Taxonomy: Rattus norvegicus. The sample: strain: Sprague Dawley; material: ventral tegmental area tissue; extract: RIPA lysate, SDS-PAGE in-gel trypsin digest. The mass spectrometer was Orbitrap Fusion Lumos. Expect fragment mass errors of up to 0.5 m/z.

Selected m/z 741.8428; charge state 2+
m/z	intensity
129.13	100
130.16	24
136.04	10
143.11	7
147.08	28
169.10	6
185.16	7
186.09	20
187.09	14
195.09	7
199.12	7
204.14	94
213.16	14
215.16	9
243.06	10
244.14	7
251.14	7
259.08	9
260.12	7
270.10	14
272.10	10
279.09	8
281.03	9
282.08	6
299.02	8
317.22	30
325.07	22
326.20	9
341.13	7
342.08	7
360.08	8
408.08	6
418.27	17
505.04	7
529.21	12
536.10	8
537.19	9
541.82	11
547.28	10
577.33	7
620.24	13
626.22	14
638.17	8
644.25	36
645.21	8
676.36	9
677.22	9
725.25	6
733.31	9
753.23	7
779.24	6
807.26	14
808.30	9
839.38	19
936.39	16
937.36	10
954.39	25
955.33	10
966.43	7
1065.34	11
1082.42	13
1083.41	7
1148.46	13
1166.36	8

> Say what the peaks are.
129.13 (y1-H2O) | 136.04 (imm. Y) | 147.08 (y1) | 186.09 (y2-H2O) | 204.14 (y2) | 270.10 (b3) | 317.22 (y3) | 418.27 (y4) | 529.21 (b5) | 541.82 (y9²⁺) | 547.28 (y5) | 626.22 (b6-H2O) | 644.25 (b6) | 645.21 (b6 iso1) | 676.36 (y6) | 779.24 (a7) | 807.26 (b7) | 808.30 (b7 iso1) | 839.38 (y7) | 936.39 (b8) | 954.39 (y8) | 955.33 (y8 iso1) | 1065.34 (b9) | 1082.42 (y9) | 1083.41 (y9 iso1) | 1148.46 (b10-H2O) | 1166.36 (b10)

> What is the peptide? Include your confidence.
{"(-17.03)-QASMKDYEETIGK": "firm"}